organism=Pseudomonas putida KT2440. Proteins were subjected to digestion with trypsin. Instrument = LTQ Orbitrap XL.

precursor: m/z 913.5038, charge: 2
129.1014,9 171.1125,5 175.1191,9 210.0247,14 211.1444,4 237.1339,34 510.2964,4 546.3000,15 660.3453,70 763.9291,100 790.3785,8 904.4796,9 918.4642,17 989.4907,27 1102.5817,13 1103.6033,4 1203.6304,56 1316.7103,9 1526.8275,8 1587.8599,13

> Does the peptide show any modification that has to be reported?
No, there is none to report.

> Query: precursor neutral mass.
Take the m/z, subtract 1.00728, multiply what remains by 2, and you get 1824.993 Da.

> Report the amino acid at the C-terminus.
Arginine, R.

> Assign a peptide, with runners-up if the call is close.
VAEPLITLAKEDSVANR
Posterior probability: 0.99

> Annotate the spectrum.
171.1125 is b(2), 175.1191 is y(1), 211.1444 is int(PL), 510.2964 is b(5), 546.3000 is y(5), 763.9291 is y(14)²⁺, 790.3785 is y(7), 918.4642 is y(8), 989.4907 is y(9), 1102.5817 is y(10), 1203.6304 is y(11), 1316.7103 is y(12), 1526.8275 is y(14)

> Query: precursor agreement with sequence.
We calculate m/z 913.5045, so the error is -0.8 ppm.

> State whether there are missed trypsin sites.
1 left uncut: after K10.